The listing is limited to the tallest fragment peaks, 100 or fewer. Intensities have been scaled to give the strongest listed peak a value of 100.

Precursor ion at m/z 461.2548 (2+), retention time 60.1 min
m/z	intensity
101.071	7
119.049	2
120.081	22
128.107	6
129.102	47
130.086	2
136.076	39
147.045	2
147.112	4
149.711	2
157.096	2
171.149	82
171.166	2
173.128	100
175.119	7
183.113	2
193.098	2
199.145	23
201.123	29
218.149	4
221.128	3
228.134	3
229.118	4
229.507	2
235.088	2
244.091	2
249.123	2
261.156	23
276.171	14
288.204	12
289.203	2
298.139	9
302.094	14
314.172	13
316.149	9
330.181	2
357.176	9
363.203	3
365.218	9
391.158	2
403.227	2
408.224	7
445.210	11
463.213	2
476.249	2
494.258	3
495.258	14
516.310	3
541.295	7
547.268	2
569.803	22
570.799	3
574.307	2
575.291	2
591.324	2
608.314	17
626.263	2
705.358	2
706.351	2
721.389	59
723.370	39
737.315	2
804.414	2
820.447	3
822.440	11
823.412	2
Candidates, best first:
  TVLNEFAK, probability 0.99
Mods: none | Elemental formula: C42H68N10O13 | Calculated monoisotopic mass: 920.4967 Da | Mass error: -1.8 ppm | Explained intensity: 40% | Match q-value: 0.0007 | Source protein: Glutamate--tRNA ligase (gltX, A0A3S6QSF0) | Organism: Liquorilactobacillus hordei | Observed mass: 920.495 Da
Peaks accounted for:
173.128: a2
721.389: y6
129.102: y1-18
201.123: b2
120.081: imm. F
365.218: y3
357.176: int(LNE)
147.112: y1
218.149: y2
494.258: y4
820.447: y7
391.158: int(NEF)
130.086: y1-17
476.249: y4-18
183.113: b2-18

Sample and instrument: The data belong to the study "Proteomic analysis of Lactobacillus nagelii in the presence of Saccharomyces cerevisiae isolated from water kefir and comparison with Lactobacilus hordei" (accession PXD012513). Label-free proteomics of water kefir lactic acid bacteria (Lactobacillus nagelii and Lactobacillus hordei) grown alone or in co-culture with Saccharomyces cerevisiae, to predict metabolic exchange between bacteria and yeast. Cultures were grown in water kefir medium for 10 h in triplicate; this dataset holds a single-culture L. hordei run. Experimental condition: organism: Liquorilactobacillus hordei; strain: TMW 1.1822; material: whole culture cells; treatment: none (single culture); time: 10 hour; medium: water kefir medium. Digestion protease: trypsin. Data were collected with HCD fragmentation on Q Exactive HF.